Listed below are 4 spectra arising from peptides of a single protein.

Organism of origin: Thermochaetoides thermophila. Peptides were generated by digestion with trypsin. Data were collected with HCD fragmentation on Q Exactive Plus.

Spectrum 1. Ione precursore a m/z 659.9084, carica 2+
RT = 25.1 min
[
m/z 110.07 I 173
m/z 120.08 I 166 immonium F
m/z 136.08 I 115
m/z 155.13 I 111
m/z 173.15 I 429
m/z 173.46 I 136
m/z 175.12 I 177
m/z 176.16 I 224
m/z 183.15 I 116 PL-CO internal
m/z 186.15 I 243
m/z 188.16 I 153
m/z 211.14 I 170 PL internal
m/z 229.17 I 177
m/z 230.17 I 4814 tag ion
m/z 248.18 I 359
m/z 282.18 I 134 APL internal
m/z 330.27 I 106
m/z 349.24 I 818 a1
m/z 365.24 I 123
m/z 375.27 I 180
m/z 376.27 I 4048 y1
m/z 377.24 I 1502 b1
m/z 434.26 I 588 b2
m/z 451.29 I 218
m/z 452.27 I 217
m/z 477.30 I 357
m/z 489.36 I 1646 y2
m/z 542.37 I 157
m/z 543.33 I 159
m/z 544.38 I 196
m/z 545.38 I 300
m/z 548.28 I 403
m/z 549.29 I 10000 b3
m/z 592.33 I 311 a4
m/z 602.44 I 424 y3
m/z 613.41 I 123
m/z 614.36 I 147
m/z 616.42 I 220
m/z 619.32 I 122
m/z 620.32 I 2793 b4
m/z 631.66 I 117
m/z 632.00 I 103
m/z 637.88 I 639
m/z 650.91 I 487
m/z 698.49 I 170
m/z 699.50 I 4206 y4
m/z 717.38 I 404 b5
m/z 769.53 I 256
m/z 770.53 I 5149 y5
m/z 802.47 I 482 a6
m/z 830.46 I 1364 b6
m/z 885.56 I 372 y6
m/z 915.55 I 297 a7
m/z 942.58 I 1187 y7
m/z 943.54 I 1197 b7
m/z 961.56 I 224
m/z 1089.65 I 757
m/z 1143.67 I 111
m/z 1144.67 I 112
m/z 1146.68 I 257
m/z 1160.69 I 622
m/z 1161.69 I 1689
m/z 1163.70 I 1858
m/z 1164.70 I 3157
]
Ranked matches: {"(+229.16)-FGDAPLIK(+229.16)": "secure, 99%"}

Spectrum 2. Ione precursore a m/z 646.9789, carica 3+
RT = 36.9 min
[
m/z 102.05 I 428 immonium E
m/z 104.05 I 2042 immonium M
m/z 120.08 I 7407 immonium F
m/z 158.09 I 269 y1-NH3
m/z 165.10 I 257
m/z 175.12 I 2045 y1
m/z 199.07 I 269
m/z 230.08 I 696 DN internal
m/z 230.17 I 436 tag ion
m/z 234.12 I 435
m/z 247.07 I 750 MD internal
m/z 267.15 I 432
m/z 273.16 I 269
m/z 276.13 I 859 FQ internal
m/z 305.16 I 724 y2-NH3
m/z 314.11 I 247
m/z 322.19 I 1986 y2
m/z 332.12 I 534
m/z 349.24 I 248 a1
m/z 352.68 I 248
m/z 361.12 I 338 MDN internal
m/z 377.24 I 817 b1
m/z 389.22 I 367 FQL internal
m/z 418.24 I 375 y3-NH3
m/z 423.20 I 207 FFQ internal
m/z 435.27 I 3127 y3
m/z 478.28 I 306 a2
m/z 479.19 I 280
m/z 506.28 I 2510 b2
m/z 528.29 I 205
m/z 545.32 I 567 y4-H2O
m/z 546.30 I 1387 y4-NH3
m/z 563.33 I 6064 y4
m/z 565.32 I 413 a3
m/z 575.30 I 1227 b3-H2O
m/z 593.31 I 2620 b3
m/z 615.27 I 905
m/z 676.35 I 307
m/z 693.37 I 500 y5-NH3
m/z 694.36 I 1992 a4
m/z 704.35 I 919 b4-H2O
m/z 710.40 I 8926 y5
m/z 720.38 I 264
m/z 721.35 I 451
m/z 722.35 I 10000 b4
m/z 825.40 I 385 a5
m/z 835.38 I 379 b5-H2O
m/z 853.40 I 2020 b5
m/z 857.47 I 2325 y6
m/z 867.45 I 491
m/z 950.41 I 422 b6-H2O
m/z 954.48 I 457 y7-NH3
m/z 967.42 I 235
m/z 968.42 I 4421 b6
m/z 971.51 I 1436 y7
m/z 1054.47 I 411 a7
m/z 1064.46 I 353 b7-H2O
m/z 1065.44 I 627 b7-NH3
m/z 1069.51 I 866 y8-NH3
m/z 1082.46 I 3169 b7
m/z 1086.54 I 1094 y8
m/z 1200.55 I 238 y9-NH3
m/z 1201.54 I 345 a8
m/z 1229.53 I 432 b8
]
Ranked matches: {"(+229.16)-FESEMDNFFQLFR": "secure, 99%"}

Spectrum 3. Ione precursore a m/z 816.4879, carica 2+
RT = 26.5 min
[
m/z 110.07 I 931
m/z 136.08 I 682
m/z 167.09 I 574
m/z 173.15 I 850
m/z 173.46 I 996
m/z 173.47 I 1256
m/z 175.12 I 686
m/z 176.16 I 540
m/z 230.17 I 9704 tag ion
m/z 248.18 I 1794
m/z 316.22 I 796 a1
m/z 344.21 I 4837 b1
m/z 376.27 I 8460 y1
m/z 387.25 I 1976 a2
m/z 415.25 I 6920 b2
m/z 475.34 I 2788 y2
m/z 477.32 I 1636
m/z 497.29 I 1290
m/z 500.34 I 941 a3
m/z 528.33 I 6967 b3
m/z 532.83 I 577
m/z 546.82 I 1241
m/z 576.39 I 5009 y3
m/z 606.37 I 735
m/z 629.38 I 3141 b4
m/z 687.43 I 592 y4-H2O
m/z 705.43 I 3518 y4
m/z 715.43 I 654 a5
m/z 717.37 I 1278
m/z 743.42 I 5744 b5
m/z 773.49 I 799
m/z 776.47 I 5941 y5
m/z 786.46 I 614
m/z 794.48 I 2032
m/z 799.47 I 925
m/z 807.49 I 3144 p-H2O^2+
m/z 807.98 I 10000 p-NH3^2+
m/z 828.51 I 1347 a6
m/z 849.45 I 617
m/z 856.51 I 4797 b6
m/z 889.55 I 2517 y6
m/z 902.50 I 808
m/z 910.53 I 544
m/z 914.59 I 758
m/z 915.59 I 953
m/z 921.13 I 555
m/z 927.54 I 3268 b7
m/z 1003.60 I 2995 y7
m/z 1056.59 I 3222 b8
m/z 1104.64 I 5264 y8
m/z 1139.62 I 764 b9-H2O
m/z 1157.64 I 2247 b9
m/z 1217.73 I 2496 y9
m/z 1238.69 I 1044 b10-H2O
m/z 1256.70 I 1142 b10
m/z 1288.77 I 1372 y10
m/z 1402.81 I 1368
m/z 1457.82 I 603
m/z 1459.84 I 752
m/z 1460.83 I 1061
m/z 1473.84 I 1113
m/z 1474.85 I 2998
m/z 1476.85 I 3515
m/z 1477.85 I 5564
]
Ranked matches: {"(+229.16)-NALTNLAETVK(+229.16)": "secure, 99%"}

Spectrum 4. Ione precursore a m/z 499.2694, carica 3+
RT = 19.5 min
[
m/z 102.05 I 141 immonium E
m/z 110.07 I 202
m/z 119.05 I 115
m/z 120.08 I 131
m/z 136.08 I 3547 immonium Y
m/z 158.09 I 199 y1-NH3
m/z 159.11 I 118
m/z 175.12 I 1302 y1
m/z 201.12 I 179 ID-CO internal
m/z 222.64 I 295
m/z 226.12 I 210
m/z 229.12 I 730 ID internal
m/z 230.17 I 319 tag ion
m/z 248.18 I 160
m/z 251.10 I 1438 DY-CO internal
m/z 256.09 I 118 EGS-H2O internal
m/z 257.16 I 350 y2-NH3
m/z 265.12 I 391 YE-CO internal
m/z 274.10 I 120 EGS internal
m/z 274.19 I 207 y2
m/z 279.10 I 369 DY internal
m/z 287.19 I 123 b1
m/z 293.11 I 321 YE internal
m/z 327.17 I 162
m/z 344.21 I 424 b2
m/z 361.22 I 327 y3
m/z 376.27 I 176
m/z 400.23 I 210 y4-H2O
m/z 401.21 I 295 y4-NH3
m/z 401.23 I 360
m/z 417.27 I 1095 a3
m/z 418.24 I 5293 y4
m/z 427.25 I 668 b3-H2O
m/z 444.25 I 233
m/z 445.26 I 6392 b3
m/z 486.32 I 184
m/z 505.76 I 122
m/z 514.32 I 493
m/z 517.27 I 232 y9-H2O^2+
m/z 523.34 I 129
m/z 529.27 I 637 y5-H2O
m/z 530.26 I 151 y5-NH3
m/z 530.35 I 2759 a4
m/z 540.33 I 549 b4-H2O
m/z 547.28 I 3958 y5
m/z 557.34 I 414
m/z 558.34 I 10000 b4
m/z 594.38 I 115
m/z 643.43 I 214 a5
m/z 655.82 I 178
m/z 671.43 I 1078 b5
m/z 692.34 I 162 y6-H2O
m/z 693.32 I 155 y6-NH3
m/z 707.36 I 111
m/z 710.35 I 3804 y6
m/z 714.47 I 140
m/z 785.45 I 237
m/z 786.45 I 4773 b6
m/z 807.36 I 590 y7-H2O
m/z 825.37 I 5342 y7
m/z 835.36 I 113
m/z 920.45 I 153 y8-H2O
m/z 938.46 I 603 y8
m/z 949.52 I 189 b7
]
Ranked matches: {"(+229.16)-GGTIIDYEGSVR": "secure, 99%"}

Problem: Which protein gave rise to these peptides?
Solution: UTP--glucose-1-phosphate uridylyltransferase (CTHT_0053750, G0SBJ0, Chaetomium thermophilum).

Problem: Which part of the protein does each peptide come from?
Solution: NALTNLAETVK (131-141), FESEMDNFFQLFR (149-161), GGTIIDYEGSVR (381-392), FGDAPLIK (518-525).

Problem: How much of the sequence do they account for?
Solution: The coverage comes to 44 of 602 residues, or 7%.